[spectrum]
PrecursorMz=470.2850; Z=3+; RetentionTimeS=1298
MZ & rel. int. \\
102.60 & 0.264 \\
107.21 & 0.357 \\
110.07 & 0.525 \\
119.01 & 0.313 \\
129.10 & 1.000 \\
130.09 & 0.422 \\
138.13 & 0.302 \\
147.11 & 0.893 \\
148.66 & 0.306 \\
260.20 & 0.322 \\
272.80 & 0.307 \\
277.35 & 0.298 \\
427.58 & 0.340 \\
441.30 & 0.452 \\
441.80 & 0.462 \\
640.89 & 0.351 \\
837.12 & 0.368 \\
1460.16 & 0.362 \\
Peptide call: KHFDLRPAAIIK, probability 0.90
Modifications: none
Molecular formula: C66H109N19O15
Precursor error: -1.3 ppm
Bond coverage: 4 of 11
Protein match: S-adenosylmethionine synthase (metK, A0A4P9C8X6)
Protein positions: 342-353
Species: Eubacterium maltosivorans
Ions assigned:
129.10: y1-H2O+
147.11: y1+
110.07: imm. H
441.80: y8++ 13C
441.30: y8++
130.09: y1-NH3+
640.89: y11++
260.20: y2+

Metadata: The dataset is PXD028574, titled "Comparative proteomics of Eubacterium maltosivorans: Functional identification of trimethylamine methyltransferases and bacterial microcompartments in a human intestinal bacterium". The biological source of the sample is Eubacterium maltosivorans. Conditions of this sample: material: cells; medium: basal medium with 2.5 g/L peptone and 2.5 g/L yeast extract; time: late exponential phase. The protein sample was treated with trypsin for digestion. Spectra were acquired by HCD fragmentation; the instrument was Orbitrap Exploris 480.